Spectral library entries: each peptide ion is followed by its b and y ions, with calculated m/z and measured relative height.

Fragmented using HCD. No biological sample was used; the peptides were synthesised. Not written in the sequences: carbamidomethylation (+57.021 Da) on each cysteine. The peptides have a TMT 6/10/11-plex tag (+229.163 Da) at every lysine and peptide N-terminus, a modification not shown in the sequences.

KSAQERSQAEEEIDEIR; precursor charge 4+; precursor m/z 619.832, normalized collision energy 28
175.119	116	y1
288.203	715	y2
294.218	42	b1^2
337.734	21	b2^2
373.252	32	b3^2
386.905	32	b6^3
415.915	21	b7^3
417.246	231	y3
437.282	32	b4^2
458.602	21	b8^3
482.281	32	b9^3
501.803	42	b5^2
525.295	147	b10^3
532.273	53	y4
568.309	126	b11^3
611.323	326	b12^3
645.357	74	y5
649.018	126	b13^3
687.360	946	b14^3
722.917	11	b9^2
730.374	999	b15^3
737.860	21	y12^2
768.069	42	b16^3
774.399	200	y6
903.442	42	y7
916.481	63	b12^2
945.445	32	y16^2
973.023	11	b13^2
1030.537	42	b14^2
1095.058	42	b15^2

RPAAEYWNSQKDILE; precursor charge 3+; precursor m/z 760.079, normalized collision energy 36
148.060	200	y1
193.639	40	b1^2
261.145	360	y2
313.203	80	b4^2
377.724	999	b5^2
386.271	320	b1
459.256	639	b6^2
552.295	559	b7^2
588.327	80	y8^2
609.317	919	b8^2
625.398	80	b4
652.833	280	b9^2
716.862	160	b10^2
754.441	679	b5
846.513	240	y5
895.491	80	b11^2
917.504	440	b6
953.005	599	b12^2
974.572	120	y6
1009.547	80	b13^2
1061.604	280	y7
1103.583	80	b7
1175.647	160	y8
1217.626	80	b8

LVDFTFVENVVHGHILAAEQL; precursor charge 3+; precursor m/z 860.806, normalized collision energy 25
132.102	31	y1
260.160	437	y2
343.254	31	b1
389.203	109	y3
442.323	31	b2
460.240	78	y4
531.277	125	y5
557.350	109	b3
644.361	94	y6
704.418	31	b4
805.466	125	b5
815.446	187	b12^2
843.956	47	b13^2
912.486	453	b14^2
951.526	62	y9
952.534	187	b6
969.028	593	b15^2
1025.570	671	b16^2
1051.603	109	b7
1061.088	656	b17^2
1088.585	109	y10
1096.607	546	b18^2
1161.128	999	b19^2
1180.645	62	b8
1187.653	94	y11
1225.157	78	b20^2
1294.688	47	b9
1393.756	31	b10
1492.825	94	b11

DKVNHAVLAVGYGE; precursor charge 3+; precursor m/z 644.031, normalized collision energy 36
148.060	190	y1
205.082	300	y2
345.197	40	b1
368.145	60	y3
425.167	10	y4
458.287	120	b4^2
524.235	10	y5
526.816	460	b5^2
562.335	999	b6^2
611.869	879	b7^2
668.411	619	b8^2
703.930	440	b9^2
753.464	50	b10^2
781.975	90	b11^2
915.566	20	b4

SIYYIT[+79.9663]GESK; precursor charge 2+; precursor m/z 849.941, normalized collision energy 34
317.202	759	b1
376.276	350	y1
430.286	939	b2
463.308	589	y2
592.350	120	y3
593.350	999	b3
649.372	739	y4
756.413	879	b4
869.497	290	b5

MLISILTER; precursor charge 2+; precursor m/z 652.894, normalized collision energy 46
175.119	999	y1
304.162	70	y2
361.211	689	b1
405.209	110	y3
474.295	639	b2
518.293	100	y4
587.379	450	b3
631.377	60	y5
674.411	719	b4
718.409	110	y6
787.495	140	b5
831.493	90	y7
900.579	50	b6
944.578	90	y8

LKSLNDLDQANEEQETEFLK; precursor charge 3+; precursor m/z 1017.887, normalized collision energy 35
343.254	70	b1
350.760	50	b2^2
376.276	589	y1
394.276	40	b3^2
450.818	60	b4^2
489.360	380	y2
507.839	100	b5^2
565.353	929	b6^2
621.895	140	b7^2
636.428	430	y3
679.408	999	b8^2
700.512	100	b2
743.438	490	b9^2
765.471	260	y4
778.956	230	b10^2
787.544	40	b3
835.978	200	b11^2
866.518	410	y5
900.499	140	b12^2
965.020	110	b13^2
995.561	250	y6
1014.671	60	b5
1029.049	40	b14^2
1093.571	20	b15^2
1123.620	150	y7
1129.698	270	b6
1208.616	10	b17^2
1242.782	70	b7
1252.662	130	y8
1357.809	250	b8
1381.705	60	y9
1485.868	90	b9
1495.748	70	y10
1556.905	50	b10
1566.785	40	y11
1670.948	20	b11
1694.844	20	y12
1799.990	20	b12
1922.954	10	y14
1929.033	10	b13

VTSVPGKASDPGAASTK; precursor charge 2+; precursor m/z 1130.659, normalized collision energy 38
329.239	230	b1
376.276	180	y1
430.286	200	b2
477.323	120	y2
517.318	659	b3
564.355	170	y3
616.387	290	b4
635.393	110	y4
700.911	120	b10^2
706.430	50	y5
763.451	40	y6
770.461	30	b6
777.948	10	b12^2
822.970	140	y13^2
860.504	999	y7
872.504	20	y14^2
966.544	20	y16^2
975.531	30	y8
1062.563	40	y9
1127.719	70	b7
1133.600	50	y10
1198.756	30	b8
1400.815	230	b10
1644.932	100	y13

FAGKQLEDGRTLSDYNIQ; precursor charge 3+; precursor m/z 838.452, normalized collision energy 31
147.076	604	y1
260.160	229	y2
377.239	104	b1
431.781	62	b4^2
448.276	62	b2
495.810	125	b5^2
552.352	125	b6^2
616.874	167	b7^2
674.387	750	b8^2
780.949	42	b10^2
831.472	42	b11^2
888.014	21	b12^2
931.530	21	b13^2
989.044	416	b14^2
1033.539	21	y16^2
1069.058	42	y17^2
1070.576	125	b15^2
1127.597	999	b16^2
1166.580	187	y10
1184.139	146	b17^2
1281.607	21	y11
1347.767	83	b8

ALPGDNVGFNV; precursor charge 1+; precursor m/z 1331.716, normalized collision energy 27
301.207	180	b1
414.291	769	b2
511.344	30	b3
535.287	10	y5
568.366	50	b4
649.330	10	y6
683.393	999	b5
797.435	240	b6
896.504	450	b7
918.432	909	y9
953.525	150	b8
1031.516	220	y10
1100.594	230	b9
1214.637	190	b10

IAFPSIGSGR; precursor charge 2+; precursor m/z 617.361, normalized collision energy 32
175.119	160	y1
232.140	20	y2
319.172	20	y3
343.254	490	b1
376.194	50	y4
414.291	460	b2
489.278	40	y5
561.360	629	b3
576.310	50	y6
658.413	20	b4
673.363	689	y7
745.445	280	b5
820.431	380	y8
858.529	200	b6
891.468	999	y9
915.550	120	b7
1002.582	70	b8
1059.604	120	b9